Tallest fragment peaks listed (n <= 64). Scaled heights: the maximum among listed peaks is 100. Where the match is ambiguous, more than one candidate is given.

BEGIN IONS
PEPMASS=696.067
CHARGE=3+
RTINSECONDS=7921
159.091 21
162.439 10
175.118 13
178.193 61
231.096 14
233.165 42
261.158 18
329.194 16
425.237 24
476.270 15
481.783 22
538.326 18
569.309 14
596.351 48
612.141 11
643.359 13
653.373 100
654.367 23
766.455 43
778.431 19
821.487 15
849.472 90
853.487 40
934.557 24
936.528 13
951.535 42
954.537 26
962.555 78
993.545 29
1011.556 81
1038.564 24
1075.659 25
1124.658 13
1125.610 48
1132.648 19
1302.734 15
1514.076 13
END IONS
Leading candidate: RPPALGWALLGTSLGPGLGPR, 0.99
Share of listed intensity explained: 66%
Bonds covered: 11 of 20
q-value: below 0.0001
Protein: Peroxisomal ATPase PEX6 (PEX6, Q13608)
Residues: 99-119
Taxon: Homo sapiens
Peak identities: {"immonium W": 159.09, "y1": 175.12, "y3": 329.19, "b8++": 425.24, "b9++": 481.78, "b10++": 538.33, "y6": 596.35, "y7": 653.37, "y8": 766.46, "b7": 778.43, "b8": 849.47, "y9": 853.49, "a9": 934.56, "y10-H2O": 936.53, "y10": 954.54, "b9": 962.56, "y11-H2O": 993.55, "y11": 1011.56, "y12": 1124.66, "b11": 1132.65, "b13-H2O": 1302.73}

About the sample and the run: Taxonomy: Homo sapiens. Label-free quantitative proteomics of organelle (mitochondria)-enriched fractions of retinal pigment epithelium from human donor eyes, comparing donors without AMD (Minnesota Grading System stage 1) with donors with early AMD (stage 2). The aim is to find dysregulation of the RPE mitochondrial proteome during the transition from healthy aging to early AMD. Conditions of this sample: material: retinal pigment epithelium, organelle-enriched fraction; clinical group: no AMD (Minnesota Grading System stage 1). Protease for the digest: trypsin. Tandem mass spectra were obtained on Orbitrap Fusion Lumos.